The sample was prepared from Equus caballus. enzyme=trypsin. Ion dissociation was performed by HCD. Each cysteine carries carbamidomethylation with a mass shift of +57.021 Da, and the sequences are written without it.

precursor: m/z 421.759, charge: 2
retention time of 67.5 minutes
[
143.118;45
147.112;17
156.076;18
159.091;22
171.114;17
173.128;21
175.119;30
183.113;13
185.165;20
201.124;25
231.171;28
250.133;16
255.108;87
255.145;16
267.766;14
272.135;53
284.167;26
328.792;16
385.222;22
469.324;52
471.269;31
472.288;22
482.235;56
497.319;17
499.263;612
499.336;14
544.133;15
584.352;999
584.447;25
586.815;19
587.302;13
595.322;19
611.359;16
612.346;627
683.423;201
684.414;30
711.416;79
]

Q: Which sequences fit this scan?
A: DRINLVL
Certainty: very likely

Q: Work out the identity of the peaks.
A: 231.171 y2 | 250.133 b4^2 | 255.108 b2-17 | 272.135 b2 | 385.222 b3 | 471.269 a4 | 482.235 b4-17 | 497.319 internal-RINL | 499.263 b4 | 584.352 a5 | 595.322 b5-17 | 612.346 b5 | 683.423 a6 | 711.416 b6

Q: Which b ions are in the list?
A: b2, b3, b4, b5 and b6.